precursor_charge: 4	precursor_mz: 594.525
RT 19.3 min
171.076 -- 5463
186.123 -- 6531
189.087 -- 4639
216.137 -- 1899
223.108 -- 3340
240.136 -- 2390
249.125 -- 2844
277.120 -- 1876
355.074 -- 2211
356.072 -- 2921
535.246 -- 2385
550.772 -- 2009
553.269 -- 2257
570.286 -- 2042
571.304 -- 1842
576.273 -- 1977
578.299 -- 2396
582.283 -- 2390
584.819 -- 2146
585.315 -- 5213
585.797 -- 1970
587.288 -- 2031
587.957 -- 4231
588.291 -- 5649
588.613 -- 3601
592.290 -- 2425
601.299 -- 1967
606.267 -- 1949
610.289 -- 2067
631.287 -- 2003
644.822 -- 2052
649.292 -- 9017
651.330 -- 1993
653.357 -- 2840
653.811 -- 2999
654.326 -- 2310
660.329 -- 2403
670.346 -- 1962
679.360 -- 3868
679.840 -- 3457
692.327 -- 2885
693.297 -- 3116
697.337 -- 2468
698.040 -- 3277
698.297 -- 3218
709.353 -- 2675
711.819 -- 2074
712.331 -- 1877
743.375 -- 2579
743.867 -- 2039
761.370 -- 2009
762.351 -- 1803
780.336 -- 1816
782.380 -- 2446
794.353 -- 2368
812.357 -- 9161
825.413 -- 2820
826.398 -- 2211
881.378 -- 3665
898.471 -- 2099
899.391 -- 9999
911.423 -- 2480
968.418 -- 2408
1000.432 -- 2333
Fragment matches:
- 535.246: y5
- 649.292: y6
- 812.357: y7
- 899.391: y8
- 1000.432: y9
- 711.819: y13^2
- 186.123: b2
- 610.289: b6
- 825.413: b8
- 550.772: b10^2
- 601.299: b11^2
- 644.822: b12^2
- 782.380: b15^2
- 576.273: b16^3
- 189.087: y2-18
- 631.287: y6-18
- 794.353: y7-18
- 881.378: y8-18
- 592.290: b11-18^2
Peptide call: GKSSSYSKQFTSSTSYNRGDST
Confidence: confident
PTMs: none; Formula: C98H151N29O40; Theoretical neutral mass: 2374.0673 Da; Share of listed intensity explained: 37%; Bond coverage: 12 of 21; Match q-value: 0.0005; Order not fixed by the main ion series: G1-K2, S3-Y6, S7-K8, R18-T22

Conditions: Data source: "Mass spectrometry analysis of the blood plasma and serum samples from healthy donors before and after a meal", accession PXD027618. Derived from Homo sapiens. Recorded for this sample: material: blood serum; clinical group: healthy; extract: endogenous peptides (below 10 kDa ultrafiltrate, C18 desalted). Enzyme field: none; sample not digested. Instrument for these spectra: Q Exactive HF.